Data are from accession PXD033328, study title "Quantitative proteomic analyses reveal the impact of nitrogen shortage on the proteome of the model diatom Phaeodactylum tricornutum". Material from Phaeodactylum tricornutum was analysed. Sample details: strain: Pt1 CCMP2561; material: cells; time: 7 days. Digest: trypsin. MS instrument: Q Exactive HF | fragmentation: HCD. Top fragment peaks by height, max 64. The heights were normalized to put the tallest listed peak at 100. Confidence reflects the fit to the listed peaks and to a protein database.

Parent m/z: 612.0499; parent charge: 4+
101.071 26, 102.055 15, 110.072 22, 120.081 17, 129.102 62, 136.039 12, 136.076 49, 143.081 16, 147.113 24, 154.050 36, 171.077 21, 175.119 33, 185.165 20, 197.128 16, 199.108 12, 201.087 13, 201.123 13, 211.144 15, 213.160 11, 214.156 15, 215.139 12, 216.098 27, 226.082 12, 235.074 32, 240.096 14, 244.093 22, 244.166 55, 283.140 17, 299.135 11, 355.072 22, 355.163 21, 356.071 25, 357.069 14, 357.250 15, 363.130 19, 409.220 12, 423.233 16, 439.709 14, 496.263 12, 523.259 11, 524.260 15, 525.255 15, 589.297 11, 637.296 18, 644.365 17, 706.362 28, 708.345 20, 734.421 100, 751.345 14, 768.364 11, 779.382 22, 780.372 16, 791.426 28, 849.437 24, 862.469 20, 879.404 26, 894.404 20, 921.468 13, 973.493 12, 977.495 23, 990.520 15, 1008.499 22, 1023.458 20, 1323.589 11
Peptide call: QLYHPEQIIN[Deamidated]GKEDAANNYAR 0.85
Modified residues: deamidation on N10
Elemental formula: C106H161N31O36
Precursor mass error: -0.6 ppm
Matched intensity: 31%
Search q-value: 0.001
Protein: Tubulin alpha chain (Q5G916)
Location: 85-105
Observed mass: 2444.170 Da
Fragment annotation:
y(1) +R 175.119
y(3) +YA 409.220
y(4) +N 523.259
y(5) +N 637.296
y(6) +A 708.345
y(7) +A 779.382
y(8) +D 894.404
y(9) +E 1023.458
y(12) +N[Deamidated]GK 1323.589
b(6) 768.364
b(4)-H2O 524.260
b(4)-NH3 525.255
b(6)-NH3 751.345
b(7)-NH3 879.404
b(7)-H2O++ 439.709
b(8)-H2O++ 496.263
a(1) 101.071
a(2) 214.156
internal PEQ 355.163
immonium E 102.055
immonium H 110.072
immonium Y 136.076